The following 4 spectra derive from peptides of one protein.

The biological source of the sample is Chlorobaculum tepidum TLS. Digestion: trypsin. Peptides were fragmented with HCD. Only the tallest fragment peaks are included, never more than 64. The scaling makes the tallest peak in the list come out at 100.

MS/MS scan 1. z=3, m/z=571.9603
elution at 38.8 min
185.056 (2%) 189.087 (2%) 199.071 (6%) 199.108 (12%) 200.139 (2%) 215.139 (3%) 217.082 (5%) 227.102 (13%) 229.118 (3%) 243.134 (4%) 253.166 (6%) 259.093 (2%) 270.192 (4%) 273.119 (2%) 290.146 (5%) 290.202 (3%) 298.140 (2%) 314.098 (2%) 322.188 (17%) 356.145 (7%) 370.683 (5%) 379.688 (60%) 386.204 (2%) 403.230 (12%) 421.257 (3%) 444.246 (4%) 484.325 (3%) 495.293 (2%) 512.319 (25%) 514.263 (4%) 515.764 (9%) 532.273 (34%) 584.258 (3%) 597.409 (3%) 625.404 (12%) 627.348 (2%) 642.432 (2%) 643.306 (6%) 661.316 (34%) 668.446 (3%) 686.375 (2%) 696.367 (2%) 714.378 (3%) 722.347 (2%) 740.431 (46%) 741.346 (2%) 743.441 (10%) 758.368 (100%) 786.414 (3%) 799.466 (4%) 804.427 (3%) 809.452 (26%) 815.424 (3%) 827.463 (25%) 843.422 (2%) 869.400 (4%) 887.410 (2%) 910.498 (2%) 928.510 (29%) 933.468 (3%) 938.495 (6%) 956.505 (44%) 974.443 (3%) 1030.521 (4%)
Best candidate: LRLEIDSEPEELDR, confident, 99%
Peak assignments: int. SE-CO 189.087 | int. SE-H2O 199.071 | int. EP-CO 199.108 | int. LE-CO 215.139 | int. SE 217.082 | int. EP 227.102 | int. ID 229.118 | int. LE 243.134 | b2-NH3 253.166 | int. EE 259.093 | b2 270.192 | y2-NH3 273.119 | y2 290.146 | int. EPE 356.145 | y6-H2O++ 370.683 | y6++ 379.688 | y3-NH3 386.204 | y3 403.230 | a4 484.325 | b4-NH3 495.293 | b4 512.319 | y4-H2O 514.263 | y4 532.273 | int. PEELD 584.258 | a5 597.409 | b5 625.404 | y5-H2O 643.306 | y5 661.316 | b6 740.431 | y6-NH3 741.346 | y6 758.368 | a7 799.466 | b7-H2O 809.452 | b7 827.463 | y7-H2O 869.400 | y7 887.410 | a8 928.510 | b8-H2O 938.495 | b8 956.505 | y8 974.443

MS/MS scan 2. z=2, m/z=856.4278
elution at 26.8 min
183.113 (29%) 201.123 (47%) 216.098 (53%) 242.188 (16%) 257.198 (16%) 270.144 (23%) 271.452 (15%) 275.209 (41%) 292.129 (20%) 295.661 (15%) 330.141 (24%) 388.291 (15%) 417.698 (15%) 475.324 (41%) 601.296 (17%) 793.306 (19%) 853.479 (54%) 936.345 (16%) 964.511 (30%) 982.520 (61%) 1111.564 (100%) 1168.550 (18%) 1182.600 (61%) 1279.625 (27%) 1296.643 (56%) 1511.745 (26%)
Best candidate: VTSQNAEESYQSLKK, confident, 99%
Peak assignments: b2-H2O 183.113 | b2 201.123 | int. SQ 216.098 | int. LK 242.188 | y2-H2O 257.198 | b3-H2O 270.144 | y2 275.209 | int. YQ 292.129 | int. SQN 330.141 | y3 388.291 | y4 475.324 | b6 601.296 | y7 853.479 | y8-H2O 964.511 | y8 982.520 | y9 1111.564 | y10 1182.600 | y11-NH3 1279.625 | y11 1296.643 | y13 1511.745

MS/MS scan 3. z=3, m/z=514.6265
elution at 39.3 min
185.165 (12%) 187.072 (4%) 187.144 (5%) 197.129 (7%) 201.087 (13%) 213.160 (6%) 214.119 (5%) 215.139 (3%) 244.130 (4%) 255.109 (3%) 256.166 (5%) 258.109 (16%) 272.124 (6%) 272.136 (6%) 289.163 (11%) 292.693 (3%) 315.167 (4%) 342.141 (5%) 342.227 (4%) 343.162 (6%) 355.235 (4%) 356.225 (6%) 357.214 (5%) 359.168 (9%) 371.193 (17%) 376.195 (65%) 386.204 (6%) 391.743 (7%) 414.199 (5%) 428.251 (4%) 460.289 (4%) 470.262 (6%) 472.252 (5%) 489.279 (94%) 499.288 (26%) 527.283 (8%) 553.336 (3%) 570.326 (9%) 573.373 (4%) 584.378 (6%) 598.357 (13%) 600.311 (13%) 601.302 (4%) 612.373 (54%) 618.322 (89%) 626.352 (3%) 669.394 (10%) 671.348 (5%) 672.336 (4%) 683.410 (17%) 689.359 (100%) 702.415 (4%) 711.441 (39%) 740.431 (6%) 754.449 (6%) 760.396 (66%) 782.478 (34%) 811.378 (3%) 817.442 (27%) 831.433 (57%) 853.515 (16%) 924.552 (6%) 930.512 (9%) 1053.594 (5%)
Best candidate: IKDAALVAAAELSNR, confident, 99%
Peak assignments: int. DA 187.072 | int. AE 201.087 | int. AAA 214.119 | int. KD 244.130 | int. AAL 256.166 | int. DAA 258.109 | int. AAE 272.124 | y2-NH3 272.136 | y2 289.163 | int. KDA 315.167 | int. AAAE 343.162 | int. AALV 355.235 | b7++ 356.225 | b3 357.214 | y3-NH3 359.168 | int. DAAL 371.193 | y3 376.195 | int. KDAA 386.204 | b8++ 391.743 | b4 428.251 | y4-NH3 472.252 | y4 489.279 | b5 499.288 | a6 584.378 | y5-H2O 600.311 | b6 612.373 | y5 618.322 | y6-H2O 671.348 | y6-NH3 672.336 | y6 689.359 | b7 711.441 | y7 760.396 | b8 782.478 | y8 831.433 | b9 853.515 | b10 924.552 | b11 1053.594
Likely also present: VLDELTLAR (2+, m/z 515.30): b2 213.160 | y4 460.289 | y5 573.373 | y6 702.415 | y7 817.442

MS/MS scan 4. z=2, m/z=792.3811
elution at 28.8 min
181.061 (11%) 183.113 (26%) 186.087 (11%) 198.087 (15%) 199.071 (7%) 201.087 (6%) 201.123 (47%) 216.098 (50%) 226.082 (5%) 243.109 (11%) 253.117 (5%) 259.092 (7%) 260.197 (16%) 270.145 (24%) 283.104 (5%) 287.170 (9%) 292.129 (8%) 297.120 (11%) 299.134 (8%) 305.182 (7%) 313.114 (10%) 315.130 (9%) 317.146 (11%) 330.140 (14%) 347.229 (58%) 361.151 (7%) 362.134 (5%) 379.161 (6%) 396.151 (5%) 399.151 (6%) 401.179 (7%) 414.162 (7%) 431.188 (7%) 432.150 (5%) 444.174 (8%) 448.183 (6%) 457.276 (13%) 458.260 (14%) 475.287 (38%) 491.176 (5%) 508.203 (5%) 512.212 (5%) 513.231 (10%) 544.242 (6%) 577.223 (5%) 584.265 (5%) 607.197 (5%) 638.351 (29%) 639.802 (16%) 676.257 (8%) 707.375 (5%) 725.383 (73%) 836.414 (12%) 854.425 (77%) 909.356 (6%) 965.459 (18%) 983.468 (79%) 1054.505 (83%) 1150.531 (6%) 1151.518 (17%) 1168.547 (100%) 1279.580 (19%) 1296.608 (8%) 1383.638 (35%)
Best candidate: VTSQNAEESYQSLK, confident, 99%
Peak assignments: b2-H2O 183.113 | int. NA 186.087 | int. SQ-H2O 198.087 | int. AE 201.087 | b2 201.123 | int. SQ 216.098 | int. QN 243.109 | int. EE 259.092 | y2 260.197 | b3-H2O 270.145 | int. YQ 292.129 | int. NAE-H2O 297.120 | int. TSQ-H2O 299.134 | int. NAE 315.130 | int. TSQ 317.146 | int. SQN 330.140 | y3 347.229 | int. SYQ-H2O 361.151 | int. SYQ 379.161 | int. SQNA 401.179 | int. TSQN 431.188 | int. NAEE 444.174 | y4-H2O 457.276 | y4-NH3 458.260 | y4 475.287 | int. ESYQ 508.203 | b5-NH3 513.231 | b6-NH3 584.265 | y5 638.351 | y11-H2O++ 639.802 | y6-H2O 707.375 | y6 725.383 | y7-H2O 836.414 | y7 854.425 | y8-H2O 965.459 | y8 983.468 | y9 1054.505 | y10-H2O 1150.531 | y10-NH3 1151.518 | y10 1168.547 | y11-NH3 1279.580 | y11 1296.608 | y12 1383.638

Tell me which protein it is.
Probable chaperone protein ClpB 2 (clpB2, Q8KA87).

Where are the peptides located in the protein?
VTSQNAEESYQSLK (152-165), VTSQNAEESYQSLKK (152-166), IKDAALVAAAELSNR (368-382), LRLEIDSEPEELDR (404-417).

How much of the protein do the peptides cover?
Coverage = 44/442 residues = 10%.